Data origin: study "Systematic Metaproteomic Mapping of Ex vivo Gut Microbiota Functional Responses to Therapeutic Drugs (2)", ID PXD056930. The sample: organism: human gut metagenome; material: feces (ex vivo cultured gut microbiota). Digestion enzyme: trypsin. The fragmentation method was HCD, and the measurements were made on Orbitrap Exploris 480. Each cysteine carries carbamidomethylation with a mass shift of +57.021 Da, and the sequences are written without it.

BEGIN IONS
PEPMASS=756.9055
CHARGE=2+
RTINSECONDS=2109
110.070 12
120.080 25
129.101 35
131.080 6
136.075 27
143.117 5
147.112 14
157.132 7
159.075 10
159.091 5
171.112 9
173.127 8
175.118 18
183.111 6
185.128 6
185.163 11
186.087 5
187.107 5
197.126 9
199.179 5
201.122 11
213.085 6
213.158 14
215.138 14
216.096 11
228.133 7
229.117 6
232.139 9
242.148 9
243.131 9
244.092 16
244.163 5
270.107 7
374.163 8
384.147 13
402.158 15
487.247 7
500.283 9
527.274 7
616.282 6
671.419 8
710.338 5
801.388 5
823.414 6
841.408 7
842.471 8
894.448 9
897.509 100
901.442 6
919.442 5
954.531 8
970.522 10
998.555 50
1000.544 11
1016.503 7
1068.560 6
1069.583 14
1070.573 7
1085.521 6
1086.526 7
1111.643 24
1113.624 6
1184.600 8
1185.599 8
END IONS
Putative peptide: SAGGEITPEGLVAVGR
Probability: 99%
Modified residues: none
Precursor neutral mass: 1511.796 Da
Order not shown by the fragments: S1-A2, G4-E5, P8-E9, G10-V14
Peak assignments:
m/z 175.118: y1
m/z 232.139: y2
m/z 671.419: y7
m/z 897.509: y9
m/z 998.555: y10
m/z 1111.643: y11
m/z 159.075: b2
m/z 216.096: b3
m/z 402.158: b5
m/z 384.147: b5-H2O
m/z 131.080: a2
m/z 374.163: a5
m/z 186.087: int AGG
m/z 228.133: int AVG
m/z 244.092: int GGE